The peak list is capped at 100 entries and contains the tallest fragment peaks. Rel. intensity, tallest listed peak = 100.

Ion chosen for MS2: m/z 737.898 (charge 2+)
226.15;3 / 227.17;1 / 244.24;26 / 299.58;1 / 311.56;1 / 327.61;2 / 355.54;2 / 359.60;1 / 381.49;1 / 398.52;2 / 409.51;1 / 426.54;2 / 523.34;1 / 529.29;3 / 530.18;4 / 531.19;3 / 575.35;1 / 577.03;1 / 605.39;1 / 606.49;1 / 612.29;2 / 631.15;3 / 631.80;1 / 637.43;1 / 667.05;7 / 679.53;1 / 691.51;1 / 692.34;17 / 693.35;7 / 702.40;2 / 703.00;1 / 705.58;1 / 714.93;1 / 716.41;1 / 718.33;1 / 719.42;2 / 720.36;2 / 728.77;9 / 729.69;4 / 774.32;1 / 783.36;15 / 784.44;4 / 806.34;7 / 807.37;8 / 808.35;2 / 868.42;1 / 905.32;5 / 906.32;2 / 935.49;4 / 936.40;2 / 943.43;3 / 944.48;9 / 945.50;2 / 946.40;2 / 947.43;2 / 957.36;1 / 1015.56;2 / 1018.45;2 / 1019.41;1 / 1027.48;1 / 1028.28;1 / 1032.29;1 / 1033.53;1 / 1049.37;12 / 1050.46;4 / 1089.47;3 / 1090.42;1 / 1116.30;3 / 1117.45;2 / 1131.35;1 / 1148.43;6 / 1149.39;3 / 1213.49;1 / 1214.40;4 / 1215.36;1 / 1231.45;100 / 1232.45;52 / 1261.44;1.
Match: AAALVNKDYGLDPK
Posterior probability: 99%
Molecular formula: C66H107N17O21
Monoisotopic mass: 1473.7827 Da
Matched intensity: 71%
Bond coverage: 9 of 13
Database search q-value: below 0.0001
Taxon: Bemisia tabaci
Measured neutral mass: 1473.781 Da
Order not shown by the fragments: A3-L4, G10-D12, P13-K14
Annotation: [(226.15, "y2-18"), (244.24, "y2"), (529.29, "y5"), (667.05, "y12(2+)"), (692.34, "y6"), (693.35, "y6 iso1"), (702.40, "y13(2+)"), (728.77, "p-18(2+)"), (783.36, "b8"), (784.44, "b8 iso1"), (807.37, "y7"), (808.35, "y7 iso1"), (935.49, "y8"), (936.40, "y8 iso1"), (1049.37, "y9"), (1050.46, "y9 iso1"), (1148.43, "y10"), (1149.39, "y10 iso1"), (1231.45, "b12"), (1232.45, "b12 iso1")]

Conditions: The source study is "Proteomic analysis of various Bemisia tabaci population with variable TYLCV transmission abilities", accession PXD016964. This one is from Bemisia tabaci. Conditions of this sample: material: whole adult insects; medium: cotton seedlings. enzyme=trypsin. The instrument used was LTQ Orbitrap Velos. The fragment scans are low resolution (about ±0.5 m/z).